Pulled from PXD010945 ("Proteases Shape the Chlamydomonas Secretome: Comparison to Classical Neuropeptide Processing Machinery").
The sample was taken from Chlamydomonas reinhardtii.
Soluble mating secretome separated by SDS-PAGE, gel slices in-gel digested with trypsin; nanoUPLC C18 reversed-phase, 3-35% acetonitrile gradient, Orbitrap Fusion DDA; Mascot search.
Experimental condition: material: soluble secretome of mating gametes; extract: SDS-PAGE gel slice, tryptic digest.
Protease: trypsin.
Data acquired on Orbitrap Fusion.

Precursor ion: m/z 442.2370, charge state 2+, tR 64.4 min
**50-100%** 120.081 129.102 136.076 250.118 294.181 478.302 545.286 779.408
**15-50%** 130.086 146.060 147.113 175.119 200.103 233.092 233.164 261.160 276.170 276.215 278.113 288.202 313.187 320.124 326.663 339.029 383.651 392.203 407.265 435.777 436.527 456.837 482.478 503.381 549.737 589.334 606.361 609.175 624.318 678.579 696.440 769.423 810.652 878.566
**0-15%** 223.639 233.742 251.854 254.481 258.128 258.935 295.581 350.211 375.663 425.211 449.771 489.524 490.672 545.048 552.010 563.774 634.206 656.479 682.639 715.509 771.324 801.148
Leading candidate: NYQALFK, 99%
PTMs: none
Calculated monoisotopic mass: 882.4600 Da
Mass error: -0.6 ppm
Matched intensity: 45%
Cleavages seen: 6 of 6
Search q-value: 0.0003
Taxon: Chlamydomonas reinhardtii
Order not fixed by the main ion series: none
Interpreted peaks: 120.081 (immonium F); 129.102 (y1-H2O); 130.086 (y1-NH3); 136.076 (immonium Y); 147.113 (y1); 250.118 (a2); 276.170 (y2-H2O); 278.113 (b2); 294.181 (y2); 313.187 (int(QAL)); 407.265 (y3); 478.302 (y4); 589.334 (y5-NH3); 606.361 (y5); 769.423 (y6)